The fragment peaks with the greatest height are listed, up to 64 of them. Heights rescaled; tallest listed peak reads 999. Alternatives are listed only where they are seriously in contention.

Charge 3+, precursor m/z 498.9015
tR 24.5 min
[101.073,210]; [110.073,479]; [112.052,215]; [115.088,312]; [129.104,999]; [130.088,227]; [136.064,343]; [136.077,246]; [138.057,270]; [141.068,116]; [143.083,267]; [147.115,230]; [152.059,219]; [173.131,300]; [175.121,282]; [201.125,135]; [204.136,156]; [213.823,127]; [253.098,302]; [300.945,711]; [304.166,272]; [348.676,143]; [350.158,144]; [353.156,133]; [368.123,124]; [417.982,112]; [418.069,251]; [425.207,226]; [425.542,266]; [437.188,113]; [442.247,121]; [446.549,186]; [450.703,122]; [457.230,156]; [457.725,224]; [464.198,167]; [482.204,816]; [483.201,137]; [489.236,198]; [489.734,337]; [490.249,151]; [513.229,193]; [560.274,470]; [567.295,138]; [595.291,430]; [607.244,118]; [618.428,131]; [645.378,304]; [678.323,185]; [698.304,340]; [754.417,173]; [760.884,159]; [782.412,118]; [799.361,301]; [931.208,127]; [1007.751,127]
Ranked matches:
* HGGTEITTGQYHGH (0.99)
Chemical formula: C63H91N21O22 | Theoretical neutral mass: 1493.6648 Da | Error: +12.0 ppm | Matched intensity: 29% | Bond coverage: 7 of 13 | Peptide ends: one end was not made by the enzyme | Residues the ladder does not order: H1-T4, G9-Q10, H12-H14
Fragment ions:
[101.073,210] [imm(Q)]; [110.073,479] [imm(H)]; [112.052,215] [n/a]; [115.088,312] [n/a]; [129.104,999] [n/a]; [130.088,227] [n/a]; [136.064,343] [n/a]; [136.077,246] [imm(Y)]; [138.057,270] [n/a]; [141.068,116] [n/a]; [143.083,267] [n/a]; [147.115,230] [n/a]; [152.059,219] [n/a]; [173.131,300] [n/a]; [175.121,282] [n/a]; [201.125,135] [n/a]; [204.136,156] [n/a]; [213.823,127] [n/a]; [253.098,302] [n/a]; [300.945,711] [n/a]; [304.166,272] [n/a]; [348.676,143] [b7(2+)]; [350.158,144] [y3]; [353.156,133] [b4]; [368.123,124] [n/a]; [417.982,112] [n/a]; [418.069,251] [n/a]; [425.207,226] [n/a]; [425.542,266] [n/a]; [437.188,113] [n/a]; [442.247,121] [n/a]; [446.549,186] [n/a]; [450.703,122] [y8(2+)]; [457.230,156] [n/a]; [457.725,224] [n/a]; [464.198,167] [b5-H2O]; [482.204,816] [b5]; [483.201,137] [n/a]; [489.236,198] [n/a]; [489.734,337] [n/a]; [490.249,151] [n/a]; [513.229,193] [y4]; [560.274,470] [n/a]; [567.295,138] [a6]; [595.291,430] [b6]; [607.244,118] [n/a]; [618.428,131] [n/a]; [645.378,304] [n/a]; [678.323,185] [b7-H2O]; [698.304,340] [y6]; [754.417,173] [n/a]; [760.884,159] [n/a]; [782.412,118] [n/a]; [799.361,301] [y7]; [931.208,127] [n/a]; [1007.751,127] [n/a]

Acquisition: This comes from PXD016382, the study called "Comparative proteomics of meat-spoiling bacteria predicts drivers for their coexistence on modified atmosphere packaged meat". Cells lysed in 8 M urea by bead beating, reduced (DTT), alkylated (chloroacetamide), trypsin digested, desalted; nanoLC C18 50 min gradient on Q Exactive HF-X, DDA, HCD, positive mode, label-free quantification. Experimental condition: material: bacterial cells; medium: meat simulation medium; time: exponential growth phase. Peptides were produced with trypsin as the protease. The measurements used Q Exactive HF-X as the mass spectrometer and HCD for fragmentation.